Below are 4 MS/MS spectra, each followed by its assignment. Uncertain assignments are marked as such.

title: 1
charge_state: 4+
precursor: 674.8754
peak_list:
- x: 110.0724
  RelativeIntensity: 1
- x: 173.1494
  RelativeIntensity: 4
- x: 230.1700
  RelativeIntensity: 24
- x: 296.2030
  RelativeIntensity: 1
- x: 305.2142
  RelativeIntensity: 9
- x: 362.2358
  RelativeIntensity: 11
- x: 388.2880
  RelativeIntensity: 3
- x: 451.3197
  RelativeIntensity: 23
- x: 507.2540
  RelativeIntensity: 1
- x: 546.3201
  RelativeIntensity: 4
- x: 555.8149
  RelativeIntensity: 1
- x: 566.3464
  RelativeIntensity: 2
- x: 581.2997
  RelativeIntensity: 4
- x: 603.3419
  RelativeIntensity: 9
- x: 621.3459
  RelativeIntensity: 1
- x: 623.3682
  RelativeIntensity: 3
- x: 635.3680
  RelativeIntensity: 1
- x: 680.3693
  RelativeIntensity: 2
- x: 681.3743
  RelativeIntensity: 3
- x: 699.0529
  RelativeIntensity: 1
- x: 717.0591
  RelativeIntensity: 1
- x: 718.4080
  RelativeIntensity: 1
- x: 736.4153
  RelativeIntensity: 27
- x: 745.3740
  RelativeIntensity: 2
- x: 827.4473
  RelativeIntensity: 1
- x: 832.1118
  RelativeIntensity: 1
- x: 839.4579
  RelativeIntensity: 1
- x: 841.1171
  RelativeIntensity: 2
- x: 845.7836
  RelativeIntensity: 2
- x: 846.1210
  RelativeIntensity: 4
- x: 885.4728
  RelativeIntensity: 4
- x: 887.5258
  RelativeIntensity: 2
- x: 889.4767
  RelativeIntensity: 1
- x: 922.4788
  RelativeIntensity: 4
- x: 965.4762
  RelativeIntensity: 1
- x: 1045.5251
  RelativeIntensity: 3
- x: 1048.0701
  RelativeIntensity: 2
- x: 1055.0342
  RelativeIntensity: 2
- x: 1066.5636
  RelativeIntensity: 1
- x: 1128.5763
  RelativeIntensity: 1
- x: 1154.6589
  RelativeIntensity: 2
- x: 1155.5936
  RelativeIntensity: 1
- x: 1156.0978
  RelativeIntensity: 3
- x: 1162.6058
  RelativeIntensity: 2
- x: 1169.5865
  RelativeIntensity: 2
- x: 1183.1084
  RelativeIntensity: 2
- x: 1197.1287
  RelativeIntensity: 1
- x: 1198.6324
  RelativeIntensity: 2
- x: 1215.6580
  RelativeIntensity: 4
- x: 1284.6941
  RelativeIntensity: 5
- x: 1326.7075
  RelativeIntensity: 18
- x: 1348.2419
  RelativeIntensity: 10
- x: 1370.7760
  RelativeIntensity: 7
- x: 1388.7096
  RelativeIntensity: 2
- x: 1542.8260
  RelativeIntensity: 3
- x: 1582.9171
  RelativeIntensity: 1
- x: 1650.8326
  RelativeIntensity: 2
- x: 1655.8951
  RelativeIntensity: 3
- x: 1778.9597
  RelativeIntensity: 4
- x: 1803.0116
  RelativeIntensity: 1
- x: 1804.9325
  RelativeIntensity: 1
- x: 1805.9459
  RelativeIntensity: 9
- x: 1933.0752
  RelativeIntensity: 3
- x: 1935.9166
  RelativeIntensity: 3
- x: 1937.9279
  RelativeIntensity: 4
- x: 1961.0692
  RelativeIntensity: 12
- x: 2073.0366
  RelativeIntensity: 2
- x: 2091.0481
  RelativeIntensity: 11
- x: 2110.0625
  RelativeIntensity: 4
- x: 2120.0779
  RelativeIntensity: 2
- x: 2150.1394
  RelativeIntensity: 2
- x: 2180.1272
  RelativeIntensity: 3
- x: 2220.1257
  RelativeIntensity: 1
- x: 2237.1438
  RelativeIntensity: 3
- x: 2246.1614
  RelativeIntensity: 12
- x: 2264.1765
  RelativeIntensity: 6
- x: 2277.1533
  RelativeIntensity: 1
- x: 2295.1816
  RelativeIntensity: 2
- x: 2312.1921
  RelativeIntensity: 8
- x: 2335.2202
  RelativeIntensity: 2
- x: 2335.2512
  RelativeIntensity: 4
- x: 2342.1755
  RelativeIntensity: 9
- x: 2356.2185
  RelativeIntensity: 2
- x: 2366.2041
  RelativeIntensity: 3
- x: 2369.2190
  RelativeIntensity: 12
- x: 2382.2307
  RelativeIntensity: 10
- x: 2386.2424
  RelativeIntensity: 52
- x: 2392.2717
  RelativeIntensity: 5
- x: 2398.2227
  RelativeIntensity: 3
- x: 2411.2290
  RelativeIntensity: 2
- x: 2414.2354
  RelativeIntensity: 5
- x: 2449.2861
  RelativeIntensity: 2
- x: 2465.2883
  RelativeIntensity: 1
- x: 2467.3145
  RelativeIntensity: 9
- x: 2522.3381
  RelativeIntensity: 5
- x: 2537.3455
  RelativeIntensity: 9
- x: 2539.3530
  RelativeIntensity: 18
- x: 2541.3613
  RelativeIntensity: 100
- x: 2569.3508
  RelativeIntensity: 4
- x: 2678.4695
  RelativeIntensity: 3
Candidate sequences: no confident match

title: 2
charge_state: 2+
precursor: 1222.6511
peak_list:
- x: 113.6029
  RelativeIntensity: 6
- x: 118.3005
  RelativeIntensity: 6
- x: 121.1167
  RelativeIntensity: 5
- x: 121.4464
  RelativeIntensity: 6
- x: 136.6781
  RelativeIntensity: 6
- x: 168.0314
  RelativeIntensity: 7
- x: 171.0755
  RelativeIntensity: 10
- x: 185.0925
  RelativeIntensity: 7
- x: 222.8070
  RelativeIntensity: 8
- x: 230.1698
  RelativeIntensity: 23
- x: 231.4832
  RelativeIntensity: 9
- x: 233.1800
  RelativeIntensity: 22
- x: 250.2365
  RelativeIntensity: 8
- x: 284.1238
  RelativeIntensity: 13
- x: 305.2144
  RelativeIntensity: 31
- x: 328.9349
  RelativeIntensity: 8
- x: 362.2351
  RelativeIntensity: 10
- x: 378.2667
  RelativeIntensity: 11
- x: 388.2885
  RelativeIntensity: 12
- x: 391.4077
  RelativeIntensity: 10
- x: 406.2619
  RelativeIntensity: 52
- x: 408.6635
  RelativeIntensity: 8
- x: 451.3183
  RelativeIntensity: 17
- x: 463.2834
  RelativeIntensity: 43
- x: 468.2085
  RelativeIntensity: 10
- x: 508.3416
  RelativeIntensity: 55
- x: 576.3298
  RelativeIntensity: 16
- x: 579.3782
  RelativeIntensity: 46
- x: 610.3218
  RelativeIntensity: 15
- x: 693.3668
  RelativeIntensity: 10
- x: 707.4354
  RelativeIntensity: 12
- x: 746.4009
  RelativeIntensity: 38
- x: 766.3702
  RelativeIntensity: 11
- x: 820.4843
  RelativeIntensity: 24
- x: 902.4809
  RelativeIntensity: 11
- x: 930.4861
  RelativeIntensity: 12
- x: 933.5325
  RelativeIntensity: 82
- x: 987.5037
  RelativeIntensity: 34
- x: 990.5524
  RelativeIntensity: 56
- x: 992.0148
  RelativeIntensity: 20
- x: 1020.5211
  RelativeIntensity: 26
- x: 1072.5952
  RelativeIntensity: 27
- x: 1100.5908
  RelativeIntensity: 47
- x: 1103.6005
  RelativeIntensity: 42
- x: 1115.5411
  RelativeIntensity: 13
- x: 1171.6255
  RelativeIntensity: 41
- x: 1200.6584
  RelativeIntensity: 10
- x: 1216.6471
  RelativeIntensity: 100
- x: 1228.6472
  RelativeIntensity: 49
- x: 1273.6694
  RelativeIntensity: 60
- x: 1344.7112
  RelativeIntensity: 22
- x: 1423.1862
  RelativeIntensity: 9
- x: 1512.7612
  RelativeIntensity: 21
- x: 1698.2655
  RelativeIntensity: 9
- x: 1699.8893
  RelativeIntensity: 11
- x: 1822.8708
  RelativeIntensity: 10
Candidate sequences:
1. [TMTpro]-TGP[Oxidation]P[Oxidation]GPSGIAGP[Oxidation]P[Oxidation]GP[Oxidation]P[Oxidation]GAAGK[TMTpro] 0.75
2. other 0.25
Interpreted peaks: 171.0755 [GP[Oxidation] internal], 185.0925 [PS internal], 284.1238 [GP[Oxidation]P[Oxidation] internal], 305.2144 [cleaved tag], 378.2667 [a1], 406.2619 [b1], 451.3183 [y1], 463.2834 [b2], 468.2085 [P[Oxidation]P[Oxidation]GPS internal], 508.3416 [y2], 576.3298 [b3], 579.3782 [y3], 707.4354 [y5], 746.4009 [b5], 820.4843 [y6], 930.4861 [b7], 933.5325 [y7], 987.5037 [b8], 990.5524 [y8], 1072.5952 [a9], 1100.5908 [b9], 1103.6005 [y9], 1171.6255 [b10], 1200.6584 [a11], 1216.6471 [y10], 1228.6472 [b11], 1273.6694 [y11], 1344.7112 [y12]

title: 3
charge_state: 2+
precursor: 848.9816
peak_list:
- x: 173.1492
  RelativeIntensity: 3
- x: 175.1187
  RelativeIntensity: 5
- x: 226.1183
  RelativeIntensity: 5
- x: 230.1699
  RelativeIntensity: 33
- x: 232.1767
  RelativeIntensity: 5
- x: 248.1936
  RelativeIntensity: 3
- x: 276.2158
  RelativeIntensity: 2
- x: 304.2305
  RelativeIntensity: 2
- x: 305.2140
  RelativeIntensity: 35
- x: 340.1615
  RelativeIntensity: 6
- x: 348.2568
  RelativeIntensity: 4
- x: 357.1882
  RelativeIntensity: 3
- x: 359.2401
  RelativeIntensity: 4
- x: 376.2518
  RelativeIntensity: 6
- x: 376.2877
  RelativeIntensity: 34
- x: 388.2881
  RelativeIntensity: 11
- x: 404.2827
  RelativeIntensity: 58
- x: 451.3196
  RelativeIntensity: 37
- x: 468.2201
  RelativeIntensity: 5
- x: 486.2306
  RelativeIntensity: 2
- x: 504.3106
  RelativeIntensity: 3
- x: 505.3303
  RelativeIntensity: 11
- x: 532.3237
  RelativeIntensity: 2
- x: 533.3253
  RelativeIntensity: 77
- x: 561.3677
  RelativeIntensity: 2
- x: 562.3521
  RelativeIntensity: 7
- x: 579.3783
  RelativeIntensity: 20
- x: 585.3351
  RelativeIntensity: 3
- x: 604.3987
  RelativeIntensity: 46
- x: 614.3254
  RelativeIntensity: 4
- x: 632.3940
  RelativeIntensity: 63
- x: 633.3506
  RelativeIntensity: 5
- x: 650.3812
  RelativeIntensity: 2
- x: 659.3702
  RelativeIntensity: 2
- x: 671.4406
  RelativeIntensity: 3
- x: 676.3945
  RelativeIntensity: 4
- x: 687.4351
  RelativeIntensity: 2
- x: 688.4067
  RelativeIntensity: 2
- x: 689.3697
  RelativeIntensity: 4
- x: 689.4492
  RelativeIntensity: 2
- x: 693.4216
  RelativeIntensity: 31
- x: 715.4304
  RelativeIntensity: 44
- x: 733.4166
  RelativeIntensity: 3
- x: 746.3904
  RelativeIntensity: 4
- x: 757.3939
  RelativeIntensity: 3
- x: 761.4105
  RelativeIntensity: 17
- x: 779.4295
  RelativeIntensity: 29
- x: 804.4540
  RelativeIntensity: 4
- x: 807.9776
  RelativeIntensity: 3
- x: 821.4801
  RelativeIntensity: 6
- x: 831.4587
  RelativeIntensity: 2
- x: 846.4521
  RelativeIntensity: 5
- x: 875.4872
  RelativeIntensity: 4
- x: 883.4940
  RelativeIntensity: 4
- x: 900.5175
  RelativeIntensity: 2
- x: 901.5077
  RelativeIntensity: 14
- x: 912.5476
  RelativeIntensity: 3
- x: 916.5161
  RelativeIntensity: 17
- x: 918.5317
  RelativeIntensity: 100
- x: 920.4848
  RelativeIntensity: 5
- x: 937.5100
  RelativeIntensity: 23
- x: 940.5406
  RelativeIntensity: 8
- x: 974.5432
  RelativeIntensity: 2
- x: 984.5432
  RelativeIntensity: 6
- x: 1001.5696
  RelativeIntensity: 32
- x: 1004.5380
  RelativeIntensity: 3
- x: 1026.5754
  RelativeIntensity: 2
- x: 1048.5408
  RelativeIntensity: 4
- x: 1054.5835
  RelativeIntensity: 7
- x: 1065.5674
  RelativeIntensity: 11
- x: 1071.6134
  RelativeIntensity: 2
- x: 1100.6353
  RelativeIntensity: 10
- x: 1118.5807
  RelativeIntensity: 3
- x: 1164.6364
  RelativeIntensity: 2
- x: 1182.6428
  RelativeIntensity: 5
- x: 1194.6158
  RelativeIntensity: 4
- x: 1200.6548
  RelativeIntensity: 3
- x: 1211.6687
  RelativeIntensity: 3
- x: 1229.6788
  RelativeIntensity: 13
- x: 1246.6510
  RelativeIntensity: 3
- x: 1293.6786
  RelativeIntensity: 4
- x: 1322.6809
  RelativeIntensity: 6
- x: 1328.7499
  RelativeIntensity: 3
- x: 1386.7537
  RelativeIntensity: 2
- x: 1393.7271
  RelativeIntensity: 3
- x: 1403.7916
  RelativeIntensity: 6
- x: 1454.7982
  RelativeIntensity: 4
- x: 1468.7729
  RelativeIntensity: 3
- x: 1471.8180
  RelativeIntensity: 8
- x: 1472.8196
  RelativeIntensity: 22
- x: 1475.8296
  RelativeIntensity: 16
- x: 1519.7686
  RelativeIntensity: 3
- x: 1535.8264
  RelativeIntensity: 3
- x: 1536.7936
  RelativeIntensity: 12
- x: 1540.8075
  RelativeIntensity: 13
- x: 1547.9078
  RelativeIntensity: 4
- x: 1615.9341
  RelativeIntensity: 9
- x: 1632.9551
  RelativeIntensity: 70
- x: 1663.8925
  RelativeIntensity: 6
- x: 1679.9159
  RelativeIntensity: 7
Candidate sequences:
1. [TMTpro]-VEVM[Oxidation]PQNQK[TMTpro] 0.99
Monoisotopic mass: 1695.9475 Da; From protein: ATP synthase peripheral stalk subunit d, mitochondrial (Atp5pd, Q9DCX2); Residues: 17-25
Interpreted peaks: 226.1183 [PQ internal], 305.2140 [cleaved tag], 340.1615 [PQN internal], 376.2877 [a1], 404.2827 [b1], 451.3196 [y1], 468.2201 [PQNQ internal], 505.3303 [a2], 533.3253 [b2], 561.3677 [y2-H2O], 562.3521 [y2-NH3], 579.3783 [y2], 604.3987 [a3], 632.3940 [b3], 676.3945 [y3-NH3], 693.4216 [y3], 715.4304 [b4-CH4SO], 779.4295 [b4], 804.4540 [y4-NH3], 821.4801 [y4], 901.5077 [y5-NH3], 918.5317 [y5], 940.5406 [b6-CH4SO], 1001.5696 [y6-CH4SO], 1004.5380 [b6], 1048.5408 [y6-NH3], 1054.5835 [b7-CH4SO], 1065.5674 [y6], 1100.6353 [y7-CH4SO], 1118.5807 [b7], 1164.6364 [y7], 1182.6428 [b8-CH4SO], 1229.6788 [y8-CH4SO], 1246.6510 [b8], 1293.6786 [y8]

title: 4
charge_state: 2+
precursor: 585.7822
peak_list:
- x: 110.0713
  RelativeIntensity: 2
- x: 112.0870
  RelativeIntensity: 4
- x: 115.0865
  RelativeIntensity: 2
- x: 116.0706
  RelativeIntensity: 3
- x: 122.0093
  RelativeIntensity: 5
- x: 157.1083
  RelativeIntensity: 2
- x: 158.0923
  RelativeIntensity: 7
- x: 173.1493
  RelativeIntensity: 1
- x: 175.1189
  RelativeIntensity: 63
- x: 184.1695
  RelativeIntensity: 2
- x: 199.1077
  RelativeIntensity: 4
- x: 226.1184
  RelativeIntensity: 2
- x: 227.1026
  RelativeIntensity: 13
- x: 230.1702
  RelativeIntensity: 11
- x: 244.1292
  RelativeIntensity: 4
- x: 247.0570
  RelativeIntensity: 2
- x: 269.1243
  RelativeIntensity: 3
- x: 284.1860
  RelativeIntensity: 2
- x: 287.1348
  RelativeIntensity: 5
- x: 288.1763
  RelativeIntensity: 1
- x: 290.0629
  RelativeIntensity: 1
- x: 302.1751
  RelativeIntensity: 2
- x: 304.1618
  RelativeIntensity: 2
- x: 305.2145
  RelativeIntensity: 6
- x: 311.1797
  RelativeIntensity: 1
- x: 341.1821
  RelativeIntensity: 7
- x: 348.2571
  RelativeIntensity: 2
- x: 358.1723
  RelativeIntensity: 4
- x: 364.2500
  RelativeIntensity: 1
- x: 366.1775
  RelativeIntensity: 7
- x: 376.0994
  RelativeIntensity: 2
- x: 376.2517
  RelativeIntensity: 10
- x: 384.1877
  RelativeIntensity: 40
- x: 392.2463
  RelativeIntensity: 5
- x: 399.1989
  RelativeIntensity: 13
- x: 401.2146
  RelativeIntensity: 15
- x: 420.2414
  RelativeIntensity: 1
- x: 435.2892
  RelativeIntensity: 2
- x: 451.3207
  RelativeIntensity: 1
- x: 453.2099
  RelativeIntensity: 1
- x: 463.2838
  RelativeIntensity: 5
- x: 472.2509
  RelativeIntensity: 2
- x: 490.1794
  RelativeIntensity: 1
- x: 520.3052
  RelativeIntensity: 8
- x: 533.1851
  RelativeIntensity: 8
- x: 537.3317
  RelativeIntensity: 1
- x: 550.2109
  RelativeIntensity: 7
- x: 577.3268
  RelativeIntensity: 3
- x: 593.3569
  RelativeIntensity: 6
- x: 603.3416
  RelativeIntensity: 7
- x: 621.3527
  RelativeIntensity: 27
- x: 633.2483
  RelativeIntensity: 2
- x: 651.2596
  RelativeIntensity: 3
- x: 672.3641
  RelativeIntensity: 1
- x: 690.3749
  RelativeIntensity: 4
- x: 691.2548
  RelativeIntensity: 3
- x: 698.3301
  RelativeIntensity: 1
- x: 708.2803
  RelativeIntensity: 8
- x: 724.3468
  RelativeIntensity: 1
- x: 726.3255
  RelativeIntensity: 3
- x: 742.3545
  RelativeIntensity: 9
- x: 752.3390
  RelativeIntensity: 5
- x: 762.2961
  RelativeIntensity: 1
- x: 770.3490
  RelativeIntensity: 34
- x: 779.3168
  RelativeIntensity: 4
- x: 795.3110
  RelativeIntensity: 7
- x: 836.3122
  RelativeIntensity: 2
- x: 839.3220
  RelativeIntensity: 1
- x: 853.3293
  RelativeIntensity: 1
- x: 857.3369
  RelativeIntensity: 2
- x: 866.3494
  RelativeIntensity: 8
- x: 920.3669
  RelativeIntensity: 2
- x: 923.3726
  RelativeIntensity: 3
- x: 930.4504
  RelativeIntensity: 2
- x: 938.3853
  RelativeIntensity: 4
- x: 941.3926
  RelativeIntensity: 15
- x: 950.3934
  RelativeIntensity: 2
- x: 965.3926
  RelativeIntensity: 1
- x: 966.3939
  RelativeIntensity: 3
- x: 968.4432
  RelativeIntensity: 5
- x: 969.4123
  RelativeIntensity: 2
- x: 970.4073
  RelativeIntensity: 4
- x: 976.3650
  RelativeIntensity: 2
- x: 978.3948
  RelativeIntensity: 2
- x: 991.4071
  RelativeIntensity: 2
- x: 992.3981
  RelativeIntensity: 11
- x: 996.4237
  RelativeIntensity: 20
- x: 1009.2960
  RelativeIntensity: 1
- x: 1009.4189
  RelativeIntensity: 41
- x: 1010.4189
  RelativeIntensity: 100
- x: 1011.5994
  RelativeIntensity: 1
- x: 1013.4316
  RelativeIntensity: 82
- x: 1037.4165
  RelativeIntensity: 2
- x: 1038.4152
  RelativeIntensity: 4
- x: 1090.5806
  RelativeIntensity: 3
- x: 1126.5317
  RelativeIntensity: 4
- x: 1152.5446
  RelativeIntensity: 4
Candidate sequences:
1. [+304.2071]-ASGTC[+45.9877]PER 0.90
From protein: Agrin (Agrn, M0QWP1); Residues: 29-36
Interpreted peaks: 112.0870 [immonium R-NH3], 157.1083 [y1-H2O], 158.0923 [y1-NH3], 175.1189 [y1], 287.1348 [y2-NH3], 304.1618 [y2], 305.2145 [cleaved tag], 348.2571 [a1], 376.0994 [C[+45.9877]PE internal], 376.2517 [b1], 384.1877 [y3-NH3], 401.2146 [y3], 435.2892 [a2], 463.2838 [b2], 520.3052 [b3], 533.1851 [y4-NH3], 550.2109 [y4], 593.3569 [a4], 603.3416 [b4-H2O], 621.3527 [b4], 633.2483 [y5-H2O], 651.2596 [y5], 691.2548 [y6-NH3], 708.2803 [y6], 742.3545 [a5], 752.3390 [b5-H2O], 770.3490 [b5], 795.3110 [y7]

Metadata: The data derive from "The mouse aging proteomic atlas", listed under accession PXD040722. In terms of species, the sample is from Mus musculus. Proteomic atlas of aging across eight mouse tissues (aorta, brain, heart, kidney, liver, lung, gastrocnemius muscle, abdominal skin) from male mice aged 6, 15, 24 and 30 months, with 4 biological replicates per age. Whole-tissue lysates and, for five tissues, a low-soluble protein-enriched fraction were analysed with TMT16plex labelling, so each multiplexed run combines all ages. Protein cleavage by trypsin. Acquired on Orbitrap Fusion Lumos.